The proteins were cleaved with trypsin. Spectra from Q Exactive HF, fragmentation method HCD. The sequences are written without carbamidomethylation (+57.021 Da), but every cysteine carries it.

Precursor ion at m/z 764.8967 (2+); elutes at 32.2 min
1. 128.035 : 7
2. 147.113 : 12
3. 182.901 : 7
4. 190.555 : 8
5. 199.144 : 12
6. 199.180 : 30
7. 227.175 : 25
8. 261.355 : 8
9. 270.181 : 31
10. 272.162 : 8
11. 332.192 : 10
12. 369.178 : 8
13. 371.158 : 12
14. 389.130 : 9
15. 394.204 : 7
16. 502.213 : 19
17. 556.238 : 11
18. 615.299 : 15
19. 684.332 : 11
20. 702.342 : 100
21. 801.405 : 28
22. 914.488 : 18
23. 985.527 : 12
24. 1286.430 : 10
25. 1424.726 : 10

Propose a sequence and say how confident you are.
1. ILDDSAIVPGTDGQK - 99%

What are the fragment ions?
147.113 y1, 199.180 a2, 227.175 b2, 272.162 internal-SAI, 332.192 y3, 371.158 internal-PGTD, 389.130 internal-DDSA, 556.238 internal-PGTDGQ, 615.299 b6, 684.332 y7-H2O, 702.342 y7, 801.405 y8, 914.488 y9, 985.527 y10

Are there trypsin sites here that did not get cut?
It has none.